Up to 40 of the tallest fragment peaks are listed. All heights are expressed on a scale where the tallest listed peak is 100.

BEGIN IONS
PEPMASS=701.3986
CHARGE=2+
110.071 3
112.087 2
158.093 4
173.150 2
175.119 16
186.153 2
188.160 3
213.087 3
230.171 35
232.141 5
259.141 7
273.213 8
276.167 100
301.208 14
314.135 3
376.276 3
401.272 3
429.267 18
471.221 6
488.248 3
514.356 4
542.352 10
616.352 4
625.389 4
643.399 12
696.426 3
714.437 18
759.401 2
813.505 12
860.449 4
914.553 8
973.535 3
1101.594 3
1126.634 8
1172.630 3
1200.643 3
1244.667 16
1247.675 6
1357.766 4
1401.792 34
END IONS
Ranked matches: {"[+229.1629]-AQLTAVTPDTR": 0.99}
PTMs: a TMT 6/10/11-plex tag on the N-terminus
Formula: C57[13C]4H105N16[15N]O20
Theoretical neutral mass: 1400.7826 Da
Explained intensity: 87%
Bonds covered: 9 of 10
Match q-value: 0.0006
Source protein: Serine protease HTRA2, mitochondrial (HTRA2, O43464)
Location: 81-91
Taxon: Homo sapiens
Neutral mass: 1400.783 Da
Stretches of unproven order: P8-D9
Fragment ions: y1 +R at 175.119, y2 +T at 276.167, y4 +PD at 488.248, y7 +AVT at 759.401, y8 +T at 860.449, y9 +L at 973.535, y10 +Q at 1101.594, b1 +[+229.1629]-A at 301.208, b2 +Q at 429.267, b3 +L at 542.352, b4 +T at 643.399, b5 +A at 714.437, b6 +V at 813.505, b7 +T at 914.553, b9 +PD at 1126.634, y1-NH3 at 158.093, y2-NH3 at 259.141, y4-NH3 at 471.221, b4-H2O at 625.389, b5-H2O at 696.426, a1 at 273.213, a2 at 401.272, a3 at 514.356, p at 1401.792, internal PD at 213.087, internal TPD at 314.135, Imm-R-NH3 at 112.087, cleaved tag at 230.171

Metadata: The sample analysed here came from Homo sapiens. Conditions of this sample: strain: iPSC line with NKX2-1 GFP and SFTPC tdTomato reporters; material: iPSC-derived alveolar epithelial type 2 cells; genotype: doxycycline-inducible KRAS G12D in AAVS1; extract: whole proteome; tmt mix: doxycycline vs vehicle. Cleaved with trypsin. Instrument used: Q Exactive HF-X. Where isotope peaks gave a fragment's charge, it was converted to its singly charged m/z.